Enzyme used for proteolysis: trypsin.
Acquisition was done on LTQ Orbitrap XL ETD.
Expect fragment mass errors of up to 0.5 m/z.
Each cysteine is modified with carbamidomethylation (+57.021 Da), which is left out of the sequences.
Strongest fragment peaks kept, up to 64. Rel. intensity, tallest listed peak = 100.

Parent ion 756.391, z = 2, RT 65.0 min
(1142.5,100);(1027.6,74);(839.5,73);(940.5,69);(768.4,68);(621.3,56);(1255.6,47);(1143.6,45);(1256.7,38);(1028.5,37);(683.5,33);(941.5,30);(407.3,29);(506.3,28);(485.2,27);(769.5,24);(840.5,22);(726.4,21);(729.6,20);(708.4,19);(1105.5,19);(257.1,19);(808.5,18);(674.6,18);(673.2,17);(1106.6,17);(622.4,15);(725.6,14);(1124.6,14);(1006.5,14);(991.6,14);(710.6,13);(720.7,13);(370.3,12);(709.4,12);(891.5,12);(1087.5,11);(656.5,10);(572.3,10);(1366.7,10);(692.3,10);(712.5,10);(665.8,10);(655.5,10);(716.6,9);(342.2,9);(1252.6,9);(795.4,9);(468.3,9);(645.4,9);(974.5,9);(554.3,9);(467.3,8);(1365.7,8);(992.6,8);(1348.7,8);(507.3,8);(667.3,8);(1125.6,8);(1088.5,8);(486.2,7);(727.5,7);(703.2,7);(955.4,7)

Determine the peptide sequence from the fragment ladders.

The neutral mass calculated from the precursor m/z 756.391 and charge 2+ is 1510.767 Da.

y ions: C-terminus first, starting mass water plus a proton (19.018):
y? 407.3: +388.3 = a gap, not read here
y? 506.3: +99.0 = V
y? 621.3: +115.0 = D
y? 768.4: +147.1 = F
y? 839.5: +71.1 = A
y? 940.5: +101.0 = T
y? 1027.6: +87.1 = S
y? 1142.5: +114.9 = D
y? 1255.6: +113.1 = L/I
Last y ion to MH+: 256.2 = tentatively K/Q + K/Q

b fragments, read from the N-terminus, starting with one proton (1.007):
b? 257.1: +256.1 = tentatively K/Q + K/Q
b? 370.3: +113.2 = L/I
b? 485.2: +114.9 = D
b? 572.3: +87.1 = S
b? 673.2: +100.9 = T
b? 891.5: +218.3 = possibly A + F, or A + M(+15.99), or M + S (order not shown)
b? 1006.5: +115.0 = D
b? 1105.5: +99.0 = V
b? 1252.6: +147.1 = F
b? 1365.7: +113.1 = L/I
Whole peptide (MH+, less water) minus the last b ion: 128.1 = K/Q

Partial sequence: [256.1]LDSTAFDVFL(K/Q). Each L may be isoleucine.

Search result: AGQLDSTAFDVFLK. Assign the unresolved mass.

256.1: AGQ, 256.117 by calculation
Its calculated mass is 1510.767 Da, and the precursor gives 1510.767.

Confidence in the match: confident
Peak labels: 407.3 is y3, 506.3 is y4, 621.3 is y5, 768.4 is y6, 839.5 is y7, 940.5 is y8, 1027.6 is y9, 1142.5 is y10, 1255.6 is y11, 692.3 is y12(2+), 257.1 is b3, 370.3 is b4, 485.2 is b5, 572.3 is b6, 673.2 is b7, 891.5 is b9, 1006.5 is b10, 1105.5 is b11, 1252.6 is b12, 1365.7 is b13, 1366.7 is y12-NH3, 467.3 is b5-H2O, 468.3 is b5-NH3, 554.3 is b6-H2O, 1087.5 is b11-H2O, 1348.7 is b13-NH3, 342.2 is a4, 486.2 is b5 isotope, 507.3 is y4 isotope, 622.4 is y5 isotope, 769.5 is y6 isotope, 840.5 is y7 isotope, 941.5 is y8 isotope, 1028.5 is y9 isotope, 1106.6 is b11 isotope, 1143.6 is y10 isotope, 1256.7 is y11 isotope